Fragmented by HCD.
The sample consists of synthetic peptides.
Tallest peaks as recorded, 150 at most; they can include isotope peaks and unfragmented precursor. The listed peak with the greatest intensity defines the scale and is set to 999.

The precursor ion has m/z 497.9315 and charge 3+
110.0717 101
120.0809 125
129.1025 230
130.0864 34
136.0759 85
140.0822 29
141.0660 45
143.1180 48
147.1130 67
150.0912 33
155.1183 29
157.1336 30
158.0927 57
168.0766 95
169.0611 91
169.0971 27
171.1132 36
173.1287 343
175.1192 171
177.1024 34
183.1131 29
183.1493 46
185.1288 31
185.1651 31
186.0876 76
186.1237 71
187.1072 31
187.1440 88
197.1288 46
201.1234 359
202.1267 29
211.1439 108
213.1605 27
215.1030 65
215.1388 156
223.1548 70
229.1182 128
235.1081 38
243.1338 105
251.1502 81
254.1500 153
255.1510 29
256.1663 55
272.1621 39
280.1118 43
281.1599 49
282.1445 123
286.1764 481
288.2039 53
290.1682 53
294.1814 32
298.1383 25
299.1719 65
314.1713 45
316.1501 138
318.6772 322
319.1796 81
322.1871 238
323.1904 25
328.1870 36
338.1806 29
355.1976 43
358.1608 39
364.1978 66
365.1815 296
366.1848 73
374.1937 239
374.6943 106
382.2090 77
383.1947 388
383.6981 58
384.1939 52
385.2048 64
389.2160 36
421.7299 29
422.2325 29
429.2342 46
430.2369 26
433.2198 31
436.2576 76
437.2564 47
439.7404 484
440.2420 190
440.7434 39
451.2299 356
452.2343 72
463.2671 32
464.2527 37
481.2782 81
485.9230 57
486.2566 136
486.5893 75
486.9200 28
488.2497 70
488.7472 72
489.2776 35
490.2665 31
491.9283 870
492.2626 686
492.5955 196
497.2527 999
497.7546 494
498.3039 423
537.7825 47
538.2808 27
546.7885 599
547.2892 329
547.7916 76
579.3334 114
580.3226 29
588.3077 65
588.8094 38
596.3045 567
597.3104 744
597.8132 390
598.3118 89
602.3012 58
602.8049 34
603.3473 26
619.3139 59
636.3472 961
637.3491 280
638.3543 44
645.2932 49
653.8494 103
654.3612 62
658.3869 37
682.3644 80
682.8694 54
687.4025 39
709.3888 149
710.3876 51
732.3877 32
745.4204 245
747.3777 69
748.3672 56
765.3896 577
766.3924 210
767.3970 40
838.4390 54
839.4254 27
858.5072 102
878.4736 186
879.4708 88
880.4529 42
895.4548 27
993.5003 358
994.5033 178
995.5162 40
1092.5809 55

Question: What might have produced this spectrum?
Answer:
  QGLTVDLEGKEFR	near certain, 99%

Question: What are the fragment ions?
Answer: y1 +R at 175.12, y2 +F at 322.19, y3 +E at 451.23, y4²⁺ +K at 290.17, y5 +G at 636.35, y5²⁺ at 318.68, y6 +E at 765.39, y6²⁺ at 383.19, y7 +L at 878.47, y7²⁺ at 439.74, y8 +D at 993.50, y9²⁺ +V at 546.79, y10²⁺ +T at 597.31, y11²⁺ +L at 653.85, y12²⁺ +G at 682.36, b2 +QG at 186.09, b3 +L at 299.17, y3-H2O at 433.22, y6-H2O at 747.38, y6-NH3 at 748.37, y6-H2O²⁺ at 374.19, y8-H2O²⁺ at 488.25, y9-H2O²⁺ at 537.78, y10-H2O²⁺ at 588.31, b2-H2O at 168.08, b2-NH3 at 169.06, b3-H2O at 281.16, b3-NH3 at 282.14, b4-H2O at 382.21, b5-H2O at 481.28, b6-H2O at 596.30, b7-H2O at 709.39, b8-H2O at 838.44, b9-H2O at 895.45, a2 at 158.09, parent-H2O³⁺ at 491.93, int(GL-CO) at 143.12, int(GL) at 171.11, int(TV-CO) at 173.13, int(TV-H2O) at 183.11, int(GK) at 186.12, int(VD-CO) at 187.11, int(LT-CO) at 187.14, int(LT-H2O) at 197.13, int(TV) at 201.12, int(VD) at 215.10, int(LT) at 215.14, int(DL) at 229.12, int(LE) at 243.13, int(GLT-H2O) at 254.15, int(GLT) at 272.16, int(TVD-H2O) at 298.14, int(TVD) at 316.15, int(VDL) at 328.19, int(DLE) at 358.16, int(LTVD) at 429.23, F immonium at 120.08, int(TV) 13C at 202.13, int(GLT-H2O) 13C at 255.15, y5²⁺ 13C at 319.18, y2 13C at 323.19, y6-H2O²⁺ 13C at 374.69, y6²⁺ 13C at 383.70, int(LTVD) 13C at 430.24, y7²⁺ 13C at 440.24, y7²⁺ 13C2 at 440.74, y3 13C at 452.23, y8-H2O²⁺ 13C at 488.75, parent-H2O³⁺ 13C at 492.26, parent-H2O³⁺ 13C2 at 492.60, y9-H2O²⁺ 13C at 538.28, y9²⁺ 13C at 547.29, y9²⁺ 13C2 at 547.79, y10-H2O²⁺ 13C at 588.81, y10²⁺ 13C at 597.81, y10²⁺ 13C2 at 598.31, y5 13C at 637.35, y5 13C2 at 638.35, y12²⁺ 13C at 682.87, b7-H2O 13C at 710.39, y6 13C at 766.39, y6 13C2 at 767.40, y7 13C at 879.47, y8 13C at 994.50

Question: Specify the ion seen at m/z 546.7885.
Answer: The peak at m/z 546.7885 is y9²⁺: the last 9 residues (VDLEGKEFR), charge 2+.

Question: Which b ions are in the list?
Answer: b2 and b3.